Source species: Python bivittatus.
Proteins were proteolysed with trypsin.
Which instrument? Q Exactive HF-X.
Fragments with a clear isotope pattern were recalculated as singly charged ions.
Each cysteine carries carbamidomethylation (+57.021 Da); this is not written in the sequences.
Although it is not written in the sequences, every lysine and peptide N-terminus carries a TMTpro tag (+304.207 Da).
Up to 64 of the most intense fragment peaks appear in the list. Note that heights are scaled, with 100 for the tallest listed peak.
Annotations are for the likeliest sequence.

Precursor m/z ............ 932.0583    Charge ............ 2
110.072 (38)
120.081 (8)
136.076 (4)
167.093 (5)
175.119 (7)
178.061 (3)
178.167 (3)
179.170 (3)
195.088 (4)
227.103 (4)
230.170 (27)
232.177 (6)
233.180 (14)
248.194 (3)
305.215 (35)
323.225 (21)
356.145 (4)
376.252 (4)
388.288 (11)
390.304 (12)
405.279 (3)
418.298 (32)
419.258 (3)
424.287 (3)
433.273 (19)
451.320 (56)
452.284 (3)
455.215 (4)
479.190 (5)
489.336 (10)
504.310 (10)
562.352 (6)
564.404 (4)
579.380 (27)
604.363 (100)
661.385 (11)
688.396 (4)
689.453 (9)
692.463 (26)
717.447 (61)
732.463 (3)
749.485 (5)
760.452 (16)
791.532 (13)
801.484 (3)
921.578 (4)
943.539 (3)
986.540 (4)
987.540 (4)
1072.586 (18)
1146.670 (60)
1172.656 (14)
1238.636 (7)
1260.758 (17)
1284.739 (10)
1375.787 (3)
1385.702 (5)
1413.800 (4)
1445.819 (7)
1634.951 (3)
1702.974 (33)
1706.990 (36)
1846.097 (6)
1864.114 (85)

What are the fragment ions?
y1 at 451.320, y2 at 579.380, y3 at 692.463, y4 at 791.532, y7 at 1146.670, y10 at 1445.819, b1 at 418.298, b2 at 489.336, b3 at 604.363, b4 at 717.447, b6 at 943.539, b7 at 1072.586, b9 at 1284.739, y2-NH3 at 562.352, a1 at 390.304, a4 at 689.453, internal-PE at 227.103, internal-PEE at 356.145, internal-DIPE at 455.215, whole tag at 305.215

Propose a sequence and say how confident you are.
LADIPEEVIQK, 0.99

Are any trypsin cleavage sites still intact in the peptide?
Zero.